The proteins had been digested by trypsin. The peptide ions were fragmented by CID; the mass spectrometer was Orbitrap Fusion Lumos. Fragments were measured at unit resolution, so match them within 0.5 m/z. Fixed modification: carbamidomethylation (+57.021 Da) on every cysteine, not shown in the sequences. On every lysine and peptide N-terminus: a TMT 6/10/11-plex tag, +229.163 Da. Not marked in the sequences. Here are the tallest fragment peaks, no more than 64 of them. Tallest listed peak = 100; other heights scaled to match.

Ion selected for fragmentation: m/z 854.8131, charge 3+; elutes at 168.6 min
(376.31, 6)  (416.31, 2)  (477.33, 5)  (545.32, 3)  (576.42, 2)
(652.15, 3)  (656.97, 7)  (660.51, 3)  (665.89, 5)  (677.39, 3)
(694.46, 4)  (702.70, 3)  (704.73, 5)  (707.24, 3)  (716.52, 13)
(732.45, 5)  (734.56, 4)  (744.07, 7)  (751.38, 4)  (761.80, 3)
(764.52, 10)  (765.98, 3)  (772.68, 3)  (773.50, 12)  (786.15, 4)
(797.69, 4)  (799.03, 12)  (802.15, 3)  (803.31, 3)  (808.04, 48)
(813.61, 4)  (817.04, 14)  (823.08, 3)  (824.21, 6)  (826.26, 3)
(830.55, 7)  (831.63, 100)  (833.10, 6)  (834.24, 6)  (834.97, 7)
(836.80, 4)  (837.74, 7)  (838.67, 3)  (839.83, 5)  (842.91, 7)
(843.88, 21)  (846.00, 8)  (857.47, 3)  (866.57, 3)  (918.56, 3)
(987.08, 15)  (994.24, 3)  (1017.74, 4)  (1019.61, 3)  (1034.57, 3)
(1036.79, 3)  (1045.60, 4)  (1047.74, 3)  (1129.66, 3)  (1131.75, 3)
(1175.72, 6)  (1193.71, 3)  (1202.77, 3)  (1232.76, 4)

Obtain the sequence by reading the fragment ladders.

Charge 3+ and m/z 854.8131 put the neutral mass of the precursor at 2561.417 Da.

y series, C-terminal residue first, counted from water plus a proton (19.018):
y1 376.31: +357.29 = K(+229.16)
y2 477.33: +101.02 = T
y3 576.42: +99.09 = V
y4 677.39: +100.97 = T
y5 734.56: +57.17 = G
y6 831.63: +97.07 = P
y ion 1017.74: +186.11 = a gap consistent with W, or A + D, or E + G, or S + V
y ion 1131.75: +114.01 = N
y ion 1232.76: +101.01 = T
From the last y ion up to MH+: 1329.66 = a stretch that the mass alone does not identify

Here is the b series, read from the N-terminus and starting from a proton (1.007):
b ion 732.45: +731.44 = a stretch that the mass alone does not identify
b ion 918.56: +186.11 = W
b ion 1019.61: +101.05 = T
b ion 1193.71: +174.10 = a gap consistent with S + S

From b 1193.71, y 1232.76 and the neutral mass: 136.96 = H

Combined: <731.44>WT<174.10>HTN<186.11>PGTVTK. These steps give only the mass of each gap.

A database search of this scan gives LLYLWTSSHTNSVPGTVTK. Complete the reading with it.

(tmt)-LLYL accounts for the 731.44 gap (calc. 731.478).
SS accounts for the 174.10 gap (calc. 174.064).
SV accounts for the 186.11 gap (calc. 186.100).
The peptide's calculated mass is 2561.426 Da.

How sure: 99%
Annotated peaks:
831.63  y(6)
808.04  b(12)-H2O^2
817.04  b(12)^2
716.52  b(10)^2 or y(5)-H2O
773.50  b(11)^2
764.52  b(11)-H2O^2
1175.72  b(8)-H2O
376.31  y(1)
477.33  y(2)
732.45  b(4)
1232.76  y(10)
1017.74  y(8)
734.56  y(5)
823.08  y(14)^2
1193.71  b(8)
994.24  b(16)^2
677.39  y(4)
918.56  b(5)
866.57  b(13)^2
1131.75  y(9)
1019.61  b(6)
576.42  y(3)